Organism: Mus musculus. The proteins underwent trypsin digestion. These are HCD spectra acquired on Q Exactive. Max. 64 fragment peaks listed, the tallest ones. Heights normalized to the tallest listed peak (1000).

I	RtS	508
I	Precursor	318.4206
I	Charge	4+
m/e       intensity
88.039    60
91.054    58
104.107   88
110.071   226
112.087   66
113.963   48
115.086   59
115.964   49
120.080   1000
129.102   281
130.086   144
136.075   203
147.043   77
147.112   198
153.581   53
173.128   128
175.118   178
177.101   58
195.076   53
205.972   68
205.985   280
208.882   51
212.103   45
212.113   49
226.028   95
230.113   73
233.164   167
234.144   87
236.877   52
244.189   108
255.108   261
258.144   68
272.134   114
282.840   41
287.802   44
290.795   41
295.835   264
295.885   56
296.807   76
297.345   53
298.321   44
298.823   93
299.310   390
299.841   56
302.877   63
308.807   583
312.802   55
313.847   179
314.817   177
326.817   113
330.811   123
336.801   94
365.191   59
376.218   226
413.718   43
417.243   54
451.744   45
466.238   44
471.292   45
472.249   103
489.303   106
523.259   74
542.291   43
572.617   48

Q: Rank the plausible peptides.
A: DRPGFRPPNSK
Match probability: 99%

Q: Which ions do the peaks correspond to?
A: 120.080 = immonium F, 129.102 = y1-H2O, 255.108 = b2-NH3, 147.112 = y1, 130.086 = y1-NH3, 272.134 = b2, 234.144 = y2, 112.087 = immonium R-NH3, 88.039 = a1, 365.191 = b6(2+), 451.744 = y8(2+), 542.291 = y5, 413.718 = b7(2+)

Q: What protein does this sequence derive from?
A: Trinucleotide repeat-containing gene 6B protein (Tnrc6b, Q8BKI2), residues 1144 to 1154.